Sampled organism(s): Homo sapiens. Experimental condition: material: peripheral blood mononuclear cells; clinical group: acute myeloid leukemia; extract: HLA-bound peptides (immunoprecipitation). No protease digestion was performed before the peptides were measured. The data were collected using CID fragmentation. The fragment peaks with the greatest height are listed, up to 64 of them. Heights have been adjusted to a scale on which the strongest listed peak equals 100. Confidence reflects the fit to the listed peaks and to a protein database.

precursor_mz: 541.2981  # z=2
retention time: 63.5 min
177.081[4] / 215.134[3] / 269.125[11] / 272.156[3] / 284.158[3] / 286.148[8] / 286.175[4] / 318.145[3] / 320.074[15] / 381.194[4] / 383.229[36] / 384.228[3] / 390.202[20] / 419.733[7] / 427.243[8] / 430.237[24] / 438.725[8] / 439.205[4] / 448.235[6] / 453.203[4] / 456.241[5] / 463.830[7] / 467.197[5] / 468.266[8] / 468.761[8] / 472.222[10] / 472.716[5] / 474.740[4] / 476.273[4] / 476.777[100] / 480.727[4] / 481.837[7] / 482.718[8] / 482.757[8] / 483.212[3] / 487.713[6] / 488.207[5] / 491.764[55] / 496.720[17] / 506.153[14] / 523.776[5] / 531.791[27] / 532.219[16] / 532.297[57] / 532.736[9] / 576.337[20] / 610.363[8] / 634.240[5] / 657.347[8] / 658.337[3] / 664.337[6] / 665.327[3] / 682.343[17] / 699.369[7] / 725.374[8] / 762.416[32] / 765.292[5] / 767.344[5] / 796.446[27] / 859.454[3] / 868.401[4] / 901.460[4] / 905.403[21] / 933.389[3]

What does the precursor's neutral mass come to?
By the relation M = (m/z − 1.00728) × 2, M is 1080.582 Da.

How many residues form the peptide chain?
The peptide is 9 residues long.

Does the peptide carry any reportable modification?
Negative.

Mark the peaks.
286.18 y3; 383.23 y4; 610.36 y6; 796.45 y7; 476.78 y8^2; 286.15 b2; 472.22 b3; 699.37 b5; 482.76 b8^2; 468.27 y8-NH3^2; 269.13 b2-NH3; 682.34 b5-NH3; 390.20 b6-NH3^2; 438.73 b7-NH3^2; 532.30 precursor-H2O^2

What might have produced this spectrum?
ERWARPPAV (confidence 0.99)

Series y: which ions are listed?
y3, y4, y6, y7 and y8.

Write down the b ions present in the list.
b2, b3, b5 and b8.

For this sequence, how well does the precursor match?
theoretical_mz=541.2987; error=-1.1 ppm.